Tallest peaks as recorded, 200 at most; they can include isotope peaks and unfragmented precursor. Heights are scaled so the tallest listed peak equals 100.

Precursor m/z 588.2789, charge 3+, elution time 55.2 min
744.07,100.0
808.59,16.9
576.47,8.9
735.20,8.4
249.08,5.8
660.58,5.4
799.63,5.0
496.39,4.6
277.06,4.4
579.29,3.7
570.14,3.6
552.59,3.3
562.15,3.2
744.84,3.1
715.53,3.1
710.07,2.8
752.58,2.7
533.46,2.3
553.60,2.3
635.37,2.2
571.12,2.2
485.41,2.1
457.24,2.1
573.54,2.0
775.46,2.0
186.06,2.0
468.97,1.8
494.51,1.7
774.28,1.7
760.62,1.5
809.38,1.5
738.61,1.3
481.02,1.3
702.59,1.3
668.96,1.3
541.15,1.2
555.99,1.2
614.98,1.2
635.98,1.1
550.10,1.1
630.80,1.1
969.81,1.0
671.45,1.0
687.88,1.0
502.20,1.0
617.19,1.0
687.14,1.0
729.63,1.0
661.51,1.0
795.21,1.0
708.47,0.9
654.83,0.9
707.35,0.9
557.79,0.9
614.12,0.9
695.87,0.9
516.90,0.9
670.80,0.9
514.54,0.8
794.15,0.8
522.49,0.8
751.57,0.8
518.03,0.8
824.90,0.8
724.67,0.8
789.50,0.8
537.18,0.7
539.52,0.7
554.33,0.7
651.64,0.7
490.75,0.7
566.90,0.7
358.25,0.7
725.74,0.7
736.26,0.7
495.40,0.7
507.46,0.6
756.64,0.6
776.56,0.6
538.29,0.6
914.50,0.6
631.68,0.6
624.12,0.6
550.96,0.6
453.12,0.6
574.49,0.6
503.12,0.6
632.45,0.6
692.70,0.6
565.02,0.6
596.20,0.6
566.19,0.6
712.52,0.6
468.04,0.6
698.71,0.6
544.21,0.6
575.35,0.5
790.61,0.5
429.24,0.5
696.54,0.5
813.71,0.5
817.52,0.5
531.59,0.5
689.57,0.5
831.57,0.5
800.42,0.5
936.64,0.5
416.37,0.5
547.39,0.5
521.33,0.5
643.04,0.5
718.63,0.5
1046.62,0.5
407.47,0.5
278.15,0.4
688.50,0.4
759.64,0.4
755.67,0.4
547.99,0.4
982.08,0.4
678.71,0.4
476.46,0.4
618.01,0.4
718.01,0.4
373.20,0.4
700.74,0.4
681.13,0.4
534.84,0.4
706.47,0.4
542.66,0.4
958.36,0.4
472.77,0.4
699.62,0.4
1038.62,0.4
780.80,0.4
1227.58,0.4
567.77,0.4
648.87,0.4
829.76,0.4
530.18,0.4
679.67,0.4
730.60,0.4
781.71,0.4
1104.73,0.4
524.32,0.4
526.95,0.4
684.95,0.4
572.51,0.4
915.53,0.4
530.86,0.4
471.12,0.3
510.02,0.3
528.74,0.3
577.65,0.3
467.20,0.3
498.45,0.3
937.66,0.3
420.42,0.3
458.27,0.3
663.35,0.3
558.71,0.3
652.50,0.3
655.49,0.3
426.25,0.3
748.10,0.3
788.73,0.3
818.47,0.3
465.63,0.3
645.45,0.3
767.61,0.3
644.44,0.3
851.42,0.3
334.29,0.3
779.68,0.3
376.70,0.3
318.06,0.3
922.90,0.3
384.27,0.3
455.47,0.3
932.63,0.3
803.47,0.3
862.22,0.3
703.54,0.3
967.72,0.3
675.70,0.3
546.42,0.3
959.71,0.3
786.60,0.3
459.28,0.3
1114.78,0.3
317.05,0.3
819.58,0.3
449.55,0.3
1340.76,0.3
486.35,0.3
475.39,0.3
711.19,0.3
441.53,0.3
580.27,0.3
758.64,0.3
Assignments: y5 (573.54), y7 +SD (775.46), y8++ +H (457.24), y9++ +G (485.41), y11++ +YH (635.37), y12++ +C(cam) (715.53), y13++ +G (744.07), y13+++ (496.39), y14++ +E (808.59), b2 +FE (277.06), b13++ (752.58), y13-H2O++ (735.20), a2 (249.08), y5 isotope (574.49), y7 isotope (776.56)
Putative peptide: FEGC(cam)YHGHSDSLLIK
How sure: 99%
PTMs: carbamidomethylation on C4
Elemental formula: C78H115N21O24S
Mass error: +0.2 ppm
Explained intensity: 52%
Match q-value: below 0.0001
Species: Staphylococcus aureus
Order not fixed by the main ion series: Y5-H6, S9-D10, S11-L13, I14-K15

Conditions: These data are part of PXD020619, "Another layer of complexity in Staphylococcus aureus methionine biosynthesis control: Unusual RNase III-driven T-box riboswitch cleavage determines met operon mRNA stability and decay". The sample analysed here came from Staphylococcus aureus subsp. aureus str. Newman. Proteins were proteolysed with trypsin. Fragmentation was carried out by CID. Fragments were measured at unit resolution, so match them within 0.5 m/z.